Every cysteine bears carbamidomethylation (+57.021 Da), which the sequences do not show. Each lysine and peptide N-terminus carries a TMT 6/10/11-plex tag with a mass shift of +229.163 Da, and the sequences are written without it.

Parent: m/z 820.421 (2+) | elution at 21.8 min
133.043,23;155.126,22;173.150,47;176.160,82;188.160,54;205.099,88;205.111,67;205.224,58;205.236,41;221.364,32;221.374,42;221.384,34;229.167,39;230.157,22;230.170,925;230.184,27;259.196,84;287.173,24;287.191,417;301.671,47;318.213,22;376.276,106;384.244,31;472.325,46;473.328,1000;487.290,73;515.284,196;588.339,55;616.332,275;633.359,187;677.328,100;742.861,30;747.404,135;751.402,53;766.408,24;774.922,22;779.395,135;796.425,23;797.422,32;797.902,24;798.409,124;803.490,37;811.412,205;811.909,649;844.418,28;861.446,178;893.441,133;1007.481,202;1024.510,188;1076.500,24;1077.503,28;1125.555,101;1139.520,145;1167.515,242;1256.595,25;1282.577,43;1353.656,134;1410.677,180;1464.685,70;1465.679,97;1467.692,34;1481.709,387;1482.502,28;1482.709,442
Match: GPMTYNNCPK [very high]
Monoisotopic mass: 1638.8264 Da; Explained intensity: 71%; Backbone bonds with an ion: 9 of 9; Protein's organism: Oceanidesulfovibrio marinus; Observed mass: 1638.827 Da; Stretches of unproven order: none
Peak assignments:
376.276,y1
473.328,y2
633.359,y3
747.404,y4
861.446,y5
1024.510,y6
1125.555,y7
1256.595,y8
1353.656,y9
677.328,y9++
287.191,b1
384.244,b2
515.284,b3
616.332,b4
779.395,b5
893.441,b6
1007.481,b7
1167.515,b8
844.418,y5-NH3
259.196,a1
487.290,a3
588.339,a4
751.402,a5
1139.520,a8
811.412,p-H2O++
811.909,p-NH3++
133.043,immonium C(cam)
230.170,intact tag

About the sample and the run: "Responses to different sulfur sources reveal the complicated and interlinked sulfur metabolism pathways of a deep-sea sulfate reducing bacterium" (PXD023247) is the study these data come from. Organism: Oceanidesulfovibrio marinus. Sample conditions: run type: fraction series; strain: CS1; material: cells. Cleavage enzyme: trypsin. MS instrument: Q Exactive Plus | fragmentation: HCD.